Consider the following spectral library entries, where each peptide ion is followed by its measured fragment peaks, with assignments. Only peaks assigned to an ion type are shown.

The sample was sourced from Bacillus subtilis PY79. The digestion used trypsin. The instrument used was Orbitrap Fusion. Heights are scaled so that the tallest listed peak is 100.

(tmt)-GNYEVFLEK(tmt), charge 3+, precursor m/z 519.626
  moz 102.055; I 8; ion E immonium
  moz 120.081; I 46; ion F immonium
  moz 136.076; I 13; ion Y immonium
  moz 230.171; I 49; ion cleaved tag
  moz 376.277; I 72; ion y1
  moz 401.236; I 13; ion b2
  moz 487.310; I 7; ion y2-H2O
  moz 505.320; I 56; ion y2
  moz 536.306; I 16; ion a3
  moz 564.300; I 30; ion b3
  moz 618.405; I 28; ion y3
  moz 665.348; I 19; ion a4
  moz 693.343; I 100; ion b4
  moz 764.416; I 11; ion a5
  moz 765.473; I 17; ion y4
  moz 792.412; I 40; ion b5
  moz 939.479; I 11; ion b6
Confidence: 0.90